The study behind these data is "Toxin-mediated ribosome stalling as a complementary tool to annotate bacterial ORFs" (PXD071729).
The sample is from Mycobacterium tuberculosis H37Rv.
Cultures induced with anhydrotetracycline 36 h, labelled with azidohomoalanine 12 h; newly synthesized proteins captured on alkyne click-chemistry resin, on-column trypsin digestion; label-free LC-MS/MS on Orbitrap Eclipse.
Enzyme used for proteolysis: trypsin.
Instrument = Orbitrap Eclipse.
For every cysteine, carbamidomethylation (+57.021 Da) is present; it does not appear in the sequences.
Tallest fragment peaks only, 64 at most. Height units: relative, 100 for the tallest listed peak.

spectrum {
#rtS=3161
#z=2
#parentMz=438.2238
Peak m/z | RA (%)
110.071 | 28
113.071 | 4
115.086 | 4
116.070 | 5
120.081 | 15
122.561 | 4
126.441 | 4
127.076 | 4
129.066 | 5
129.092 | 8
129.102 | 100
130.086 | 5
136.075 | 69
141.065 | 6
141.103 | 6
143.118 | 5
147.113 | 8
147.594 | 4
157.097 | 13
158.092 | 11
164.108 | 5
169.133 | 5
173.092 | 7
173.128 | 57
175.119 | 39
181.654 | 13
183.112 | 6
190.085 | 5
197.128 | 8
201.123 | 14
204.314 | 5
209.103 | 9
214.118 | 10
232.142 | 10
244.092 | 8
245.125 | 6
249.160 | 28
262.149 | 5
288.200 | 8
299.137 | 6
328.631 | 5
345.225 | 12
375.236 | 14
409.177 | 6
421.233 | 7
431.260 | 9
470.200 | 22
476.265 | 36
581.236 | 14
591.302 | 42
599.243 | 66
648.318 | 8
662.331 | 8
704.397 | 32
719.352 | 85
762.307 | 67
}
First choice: GVGADMLGR
Confidence: 99%
Modifications: none
Calculated mass: 874.4331 Da
Mass error: -0.0 ppm
Cleavages seen: 7 of 8
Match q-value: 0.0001
Source protein: Cobalamin-independent methionine synthase MetE C-terminal/archaeal domain-containing protein (Rv3015c, I6YAW3)
Protein positions: 43-51
Measured neutral mass: 874.433 Da
Fragment matches:
129.102	a2
157.097	b2
158.092	y1-NH3
175.119	y1
214.118	b3
232.142	y2
244.092	internal-GAD
345.225	y3
476.265	y4
591.302	y5
662.331	y6
719.352	y7